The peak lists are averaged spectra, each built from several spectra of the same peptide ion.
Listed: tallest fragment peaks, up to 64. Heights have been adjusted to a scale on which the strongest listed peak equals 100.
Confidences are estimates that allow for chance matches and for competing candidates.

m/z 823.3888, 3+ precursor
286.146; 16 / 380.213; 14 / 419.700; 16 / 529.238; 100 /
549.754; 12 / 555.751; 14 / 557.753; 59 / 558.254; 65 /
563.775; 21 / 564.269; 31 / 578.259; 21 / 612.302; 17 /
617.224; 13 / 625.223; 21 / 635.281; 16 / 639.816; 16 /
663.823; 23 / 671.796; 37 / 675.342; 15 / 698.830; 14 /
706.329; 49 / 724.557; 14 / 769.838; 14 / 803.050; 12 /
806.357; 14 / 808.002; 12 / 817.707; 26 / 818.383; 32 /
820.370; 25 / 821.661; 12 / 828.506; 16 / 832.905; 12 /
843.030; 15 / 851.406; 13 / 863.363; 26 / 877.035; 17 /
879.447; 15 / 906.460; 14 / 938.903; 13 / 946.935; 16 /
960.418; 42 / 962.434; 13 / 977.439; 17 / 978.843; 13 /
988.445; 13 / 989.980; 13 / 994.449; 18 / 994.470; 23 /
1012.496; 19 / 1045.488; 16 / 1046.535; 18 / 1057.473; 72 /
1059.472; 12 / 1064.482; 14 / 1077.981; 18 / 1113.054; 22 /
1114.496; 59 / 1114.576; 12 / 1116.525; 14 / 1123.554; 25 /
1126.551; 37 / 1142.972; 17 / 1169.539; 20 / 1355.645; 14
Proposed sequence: ELGKPLQMDNPMGPPPMGPGPNGH, fairly confident
Mods: none
Elemental formula: C106H166N30O32S3
Backbone bonds with an ion: 10 of 23
Explained peaks: 529.238: y11(2+), 1057.473: y11, 558.254: y12(2+) 13C, 557.753: y12(2+), 1114.496: y12, 706.329: b13(2+), 960.418: y10, 1126.551: b10, 671.796: y14(2+), 817.707: parent-17(3+), 863.363: y9, 994.470: b19(2+), 578.259: y6, 563.775: b10(2+), 1012.496: b9, 612.302: b11(2+), 635.281: y7, 879.447: b8-18

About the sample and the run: Taxon: Zea mays. Fragmentation used: CID.